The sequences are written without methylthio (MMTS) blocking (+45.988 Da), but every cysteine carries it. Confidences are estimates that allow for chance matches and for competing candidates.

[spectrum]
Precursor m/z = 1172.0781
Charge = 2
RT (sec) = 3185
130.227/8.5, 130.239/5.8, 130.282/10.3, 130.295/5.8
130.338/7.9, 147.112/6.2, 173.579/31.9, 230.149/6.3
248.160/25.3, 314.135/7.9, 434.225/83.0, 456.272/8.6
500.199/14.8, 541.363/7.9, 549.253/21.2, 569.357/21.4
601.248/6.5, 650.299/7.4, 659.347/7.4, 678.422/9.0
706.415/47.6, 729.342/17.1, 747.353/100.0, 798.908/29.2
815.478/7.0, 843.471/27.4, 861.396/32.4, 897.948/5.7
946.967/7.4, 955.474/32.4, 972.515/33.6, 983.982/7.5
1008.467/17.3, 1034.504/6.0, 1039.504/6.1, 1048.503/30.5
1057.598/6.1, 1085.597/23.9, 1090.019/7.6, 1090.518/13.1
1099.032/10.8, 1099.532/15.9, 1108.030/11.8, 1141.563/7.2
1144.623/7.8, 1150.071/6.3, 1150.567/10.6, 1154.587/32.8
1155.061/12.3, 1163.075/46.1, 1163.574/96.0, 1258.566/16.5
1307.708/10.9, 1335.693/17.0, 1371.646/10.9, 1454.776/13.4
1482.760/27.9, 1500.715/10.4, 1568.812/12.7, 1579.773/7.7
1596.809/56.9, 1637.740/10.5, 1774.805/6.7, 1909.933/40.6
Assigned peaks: 147.11 y1; 230.15 y2-H2O; 248.16 y2; 314.14 internal-PTD; 434.23 y4; 456.27 b3; 500.20 internal-PTDGE; 541.36 a4; 549.25 y5; 569.36 b4; 601.25 internal-PTDGET; 650.30 y6; 659.35 b10-H2O^2; 678.42 a5; 706.42 b5; 729.34 y7-H2O; 747.35 y7; 798.91 b12^2; 815.48 a6; 843.47 b6; 861.40 y8; 897.95 b14^2; 946.97 b15-NH3^2; 955.47 b15^2; 972.52 b7; 983.98 b16^2; 1008.47 y9; 1039.50 b17-H2O^2; 1048.50 b17^2; 1085.60 b8; 1090.02 b18-H2O^2; 1090.52 b18-NH3^2; 1099.03 b18^2; 1099.53 b18^2 iso1; 1163.08 prec-H2O^2; 1163.57 prec-NH3^2; 1258.57 y11; 1307.71 a10; 1335.69 b10; 1371.65 y12; 1454.78 a11; 1482.76 b11; 1568.81 a12; 1579.77 b12-NH3; 1596.81 b12; 1637.74 y14; 1774.81 y15; 1909.93 b15
Match: RLWLHHELSYFNPTDGETK, firm, 99%
Modified residues: none | Chemical formula: C107H155N29O31 | Calculated mass: 2342.1444 Da | Error: -1.2 ppm | Intensity explained: 86%

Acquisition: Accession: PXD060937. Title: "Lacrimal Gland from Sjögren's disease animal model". Material from Mus musculus was analysed. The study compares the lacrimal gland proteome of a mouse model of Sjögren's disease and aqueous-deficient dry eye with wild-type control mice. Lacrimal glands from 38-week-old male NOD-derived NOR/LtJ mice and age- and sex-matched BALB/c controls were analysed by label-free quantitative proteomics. Proteins were subjected to digestion with trypsin. Fragmentation was carried out by HCD, with Orbitrap Fusion ETD as the instrument.